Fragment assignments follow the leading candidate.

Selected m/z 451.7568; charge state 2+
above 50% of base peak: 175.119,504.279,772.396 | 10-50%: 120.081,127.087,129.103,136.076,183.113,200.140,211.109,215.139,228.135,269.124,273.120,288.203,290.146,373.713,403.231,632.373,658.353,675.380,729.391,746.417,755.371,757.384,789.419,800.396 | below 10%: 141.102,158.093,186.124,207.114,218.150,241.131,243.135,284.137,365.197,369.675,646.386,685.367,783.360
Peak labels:
ion	m/z
y1	175.119
y2	290.146
y3	403.231
y4	504.279
y5	675.380
y6	789.419
b2	228.135
y1-NH3	158.093
y2-NH3	273.120
y5-NH3	658.353
y6-NH3	772.396
b2-NH3	211.109
a2	200.140
internal TL	215.139
Best candidate: INK[Carbamyl]TLDR
Confidence in the match: moderate
Also possible: [Carbamyl]-INKTLDR (very low)
Same sequence; the site is what is uncertain.
Protein: Myosin (PTSG_04749, F2U9L1); Protein positions: 449-455; Species: Salpingoeca rosetta; Neutral mass: 901.499 Da

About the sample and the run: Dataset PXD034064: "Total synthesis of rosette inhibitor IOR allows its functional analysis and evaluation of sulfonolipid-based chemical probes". Protein cleavage by trypsin.